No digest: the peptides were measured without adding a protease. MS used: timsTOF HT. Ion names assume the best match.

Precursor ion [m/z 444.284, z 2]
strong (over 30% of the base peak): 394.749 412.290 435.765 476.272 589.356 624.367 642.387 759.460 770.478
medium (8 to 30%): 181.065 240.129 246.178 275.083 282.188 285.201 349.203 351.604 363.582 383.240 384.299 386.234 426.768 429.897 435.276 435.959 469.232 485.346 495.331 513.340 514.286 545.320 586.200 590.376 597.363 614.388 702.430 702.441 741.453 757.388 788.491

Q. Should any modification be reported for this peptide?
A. No, none.

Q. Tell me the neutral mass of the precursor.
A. Result 886.553 Da; calc: (m/z − 1.00728) × 2.

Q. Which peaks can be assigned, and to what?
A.
- y2, 246.178
- a4, 384.299
- b4, 412.290
- precursor-H2O++, 435.276
- precursor-NH3++, 435.765
- y4, 476.272
- a5, 485.346
- b5-H2O, 495.331
- b5, 513.340
- y5, 589.356
- a6, 614.388
- b6-H2O, 624.367
- b6, 642.387
- y6, 702.441
- y7-H2O, 741.453
- y7, 759.460
- b7, 770.478

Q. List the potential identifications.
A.
1. KGLLTEKV, firm

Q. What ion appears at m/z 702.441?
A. The peak at m/z 702.441 is assigned to y6, which represents the last 6 residues (LLTEKV), charge 1+.

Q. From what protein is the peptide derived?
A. BLOC-1-related complex subunit 7 (Borcs7, Q9CRC6), residues 17 to 24.

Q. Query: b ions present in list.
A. b4, b5, b6 and b7.

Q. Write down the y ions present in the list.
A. y2, y4, y5, y6 and y7.